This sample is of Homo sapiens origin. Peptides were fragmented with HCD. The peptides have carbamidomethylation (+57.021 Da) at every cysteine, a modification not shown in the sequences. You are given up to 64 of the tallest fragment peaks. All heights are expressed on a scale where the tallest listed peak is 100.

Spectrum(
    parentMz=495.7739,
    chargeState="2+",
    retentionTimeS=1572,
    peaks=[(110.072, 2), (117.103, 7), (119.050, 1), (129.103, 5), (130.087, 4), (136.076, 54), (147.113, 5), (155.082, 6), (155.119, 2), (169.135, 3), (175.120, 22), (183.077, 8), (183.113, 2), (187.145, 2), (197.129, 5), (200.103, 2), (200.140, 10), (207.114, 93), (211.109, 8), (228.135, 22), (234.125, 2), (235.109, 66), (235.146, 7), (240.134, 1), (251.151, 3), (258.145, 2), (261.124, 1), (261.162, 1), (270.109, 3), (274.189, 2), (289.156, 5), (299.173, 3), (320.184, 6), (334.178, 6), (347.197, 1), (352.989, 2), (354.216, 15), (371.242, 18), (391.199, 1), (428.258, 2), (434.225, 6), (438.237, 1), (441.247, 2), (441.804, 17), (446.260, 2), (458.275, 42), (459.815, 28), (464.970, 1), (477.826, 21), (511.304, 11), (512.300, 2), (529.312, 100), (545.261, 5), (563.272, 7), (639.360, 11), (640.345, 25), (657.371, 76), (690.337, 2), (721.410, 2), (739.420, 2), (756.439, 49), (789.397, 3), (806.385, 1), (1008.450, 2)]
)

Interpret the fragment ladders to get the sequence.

From precursor m/z 495.7739 and charge 2+, the neutral mass comes to 989.533 Da.

The y ladder begins at 19.018 (water plus a proton) and is read from the C-terminus:
y1 175.120: +156.102 = R
y2 274.189: +99.069 = V
y3 371.242: +97.053 = P
y4 458.275: +87.033 = S
y5 529.312: +71.037 = A
y6 657.371: +128.059 = Q
y7 756.439: +99.068 = V
The whole peptide (MH+) lies 234.10 above the last y ion, matching tentatively A + Y, or F + S, or H + P, order unknown

b series from the N-terminal end, starting value H+ (1.007):
b2 235.109: +234.102 = tentatively A + Y, or F + S, or H + P, order unknown
b3 334.178: +99.069 = V

Combined: <gap 234.102>VQASPVR. These steps give only the mass of each gap.

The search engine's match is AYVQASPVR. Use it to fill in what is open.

234.102: AY, 234.100 by calculation
Calculated mass 989.529 Da; observed 989.533 Da.

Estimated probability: 0.99
Fragment matches: 136.076 is immonium Y, 169.135 is internal PV-CO, 175.120 is y1, 197.129 is internal PV, 200.103 is internal QA, 200.140 is internal VQ-CO, 207.114 is a2, 228.135 is internal VQ, 235.109 is b2, 274.189 is y2, 299.173 is internal VQA, 320.184 is y6-H2O++, 334.178 is b3, 354.216 is y3-NH3, 371.242 is y3, 391.199 is internal YVQ, 441.247 is y4-NH3, 458.275 is y4, 511.304 is y5-H2O, 529.312 is y5, 639.360 is y6-H2O, 640.345 is y6-NH3, 657.371 is y6, 739.420 is y7-NH3, 756.439 is y7